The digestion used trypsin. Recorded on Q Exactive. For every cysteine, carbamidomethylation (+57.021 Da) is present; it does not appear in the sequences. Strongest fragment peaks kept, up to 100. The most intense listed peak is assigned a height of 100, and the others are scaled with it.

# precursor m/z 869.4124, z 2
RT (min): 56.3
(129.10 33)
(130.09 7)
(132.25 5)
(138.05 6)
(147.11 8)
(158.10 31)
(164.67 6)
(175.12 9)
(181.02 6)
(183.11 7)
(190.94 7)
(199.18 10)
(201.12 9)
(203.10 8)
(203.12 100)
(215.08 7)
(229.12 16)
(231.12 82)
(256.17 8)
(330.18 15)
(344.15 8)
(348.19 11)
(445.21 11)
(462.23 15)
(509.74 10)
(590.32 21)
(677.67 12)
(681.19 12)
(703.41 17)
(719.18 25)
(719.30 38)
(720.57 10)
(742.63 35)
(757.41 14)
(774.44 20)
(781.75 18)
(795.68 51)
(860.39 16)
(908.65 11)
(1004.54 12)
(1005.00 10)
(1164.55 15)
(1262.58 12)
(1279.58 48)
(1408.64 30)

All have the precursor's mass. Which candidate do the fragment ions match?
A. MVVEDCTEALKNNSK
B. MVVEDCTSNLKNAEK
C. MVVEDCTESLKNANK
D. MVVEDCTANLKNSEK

A = MVVEDCTEALKNNSK. Matching the b and y ions to the spectrum gives 12 for A, 7 for B, 8 for C and 7 for D.

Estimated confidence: firm
Fragment matches: 147.11 (y1) | 348.19 (y3) | 462.23 (y4) | 590.32 (y5) | 703.41 (y6) | 774.44 (y7) | 1004.54 (y9) | 1164.55 (y10) | 1279.58 (y11) | 1408.64 (y12) | 231.12 (b2) | 330.18 (b3) | 129.10 (y1-H2O) | 130.09 (y1-NH3) | 445.21 (y4-NH3) | 757.41 (y7-NH3) | 1262.58 (y11-NH3) | 203.12 (a2) | 860.39 (p-H2O²⁺) | 201.12 (int. VE-CO) | 229.12 (int. VE) | 344.15 (int. VED)